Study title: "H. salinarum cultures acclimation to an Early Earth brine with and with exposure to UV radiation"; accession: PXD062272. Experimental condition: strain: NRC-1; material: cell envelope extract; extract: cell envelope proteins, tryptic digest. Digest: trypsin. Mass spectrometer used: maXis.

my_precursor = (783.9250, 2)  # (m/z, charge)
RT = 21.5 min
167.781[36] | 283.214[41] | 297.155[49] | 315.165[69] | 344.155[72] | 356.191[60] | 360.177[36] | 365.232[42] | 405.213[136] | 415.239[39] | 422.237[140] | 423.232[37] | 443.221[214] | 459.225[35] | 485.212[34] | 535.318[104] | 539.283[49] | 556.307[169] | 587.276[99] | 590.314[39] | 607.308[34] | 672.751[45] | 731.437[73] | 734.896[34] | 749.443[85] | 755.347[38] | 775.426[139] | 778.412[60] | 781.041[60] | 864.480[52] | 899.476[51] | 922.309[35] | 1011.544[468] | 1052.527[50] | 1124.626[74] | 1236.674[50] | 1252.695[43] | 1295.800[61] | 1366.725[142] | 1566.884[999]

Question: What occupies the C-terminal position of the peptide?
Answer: Lysine, written K.

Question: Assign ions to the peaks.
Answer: y(3) 422.24, y(4) 535.32, y(6) 749.44, y(7) 864.48, y(8) 1011.54, y(9) 1124.63, y(10) 1252.70, y(11) 1366.73, b(3) 315.17, b(4) 443.22, b(5) 556.31, y(3)-NH3 405.21, y(6)-H2O 731.44, b(3)-H2O 297.16, b(5)-NH3 539.28, internal TNQ 344.16, internal NQI 356.19

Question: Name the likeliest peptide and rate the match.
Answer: VTNQIFDTLIQFK
Reliability: high

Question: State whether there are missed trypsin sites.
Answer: No, none.

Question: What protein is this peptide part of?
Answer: Dipeptide ABC transporter ATP-binding (dppD, Q9HMI3), residues 77 to 89; the same sequence is also encoded elsewhere (other genes: 1).